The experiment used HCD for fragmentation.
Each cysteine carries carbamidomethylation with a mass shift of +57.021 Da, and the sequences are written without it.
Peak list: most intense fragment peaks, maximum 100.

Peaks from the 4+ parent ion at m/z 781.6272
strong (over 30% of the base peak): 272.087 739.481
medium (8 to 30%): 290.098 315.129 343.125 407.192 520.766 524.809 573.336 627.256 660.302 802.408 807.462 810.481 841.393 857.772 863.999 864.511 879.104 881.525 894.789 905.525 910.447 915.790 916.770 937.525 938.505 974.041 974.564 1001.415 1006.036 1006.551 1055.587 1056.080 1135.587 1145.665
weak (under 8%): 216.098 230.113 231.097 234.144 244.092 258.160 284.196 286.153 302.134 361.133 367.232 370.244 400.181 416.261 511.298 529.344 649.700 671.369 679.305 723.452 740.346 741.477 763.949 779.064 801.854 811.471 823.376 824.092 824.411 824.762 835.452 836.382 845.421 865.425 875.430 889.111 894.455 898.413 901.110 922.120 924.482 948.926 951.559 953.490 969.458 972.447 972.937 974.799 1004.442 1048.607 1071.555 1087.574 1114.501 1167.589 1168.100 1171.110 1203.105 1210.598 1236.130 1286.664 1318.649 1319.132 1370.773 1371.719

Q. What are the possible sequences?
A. SDSAQTEACYHM(+15.99)LSRPQPPPDPLLLQR
Posterior probability: 0.99

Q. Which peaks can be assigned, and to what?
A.
- int(QT), 230.113
- int(TE), 231.097
- b3-18, 272.087
- y2-17, 286.153
- b3, 290.098
- int(TEA), 302.134
- b4-18, 343.125
- b4, 361.133
- y6^2, 370.244
- int(PPPD), 407.192
- y3, 416.261
- y9^2, 524.809
- y4, 529.344
- y10^2, 573.336
- y6, 739.481
- y13^2, 763.949
- y20^3, 802.408
- y14^2, 807.462
- y21^3, 845.421
- y15^2, 863.999
- y22^3, 879.104
- y16^2, 937.525
- y8, 951.559
- y17-64^2, 974.041
- y17^2, 1006.036
- y9, 1048.607
- y18^2, 1087.574
- y19-64^2, 1135.587
- y10, 1145.665
- y19^2, 1167.589
- y19^2 iso1, 1168.100
- y20-64^2, 1171.110
- y20^2, 1203.105
- y12, 1370.773

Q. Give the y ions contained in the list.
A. y3, y4, y6, y8, y9, y10, y12, y13, y14, y15, y16, y17, y18, y19, y20, y21 and y22.

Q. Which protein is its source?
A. Fermitin family homolog 3 (FERMT3, Q86UX7), residues 186 to 212.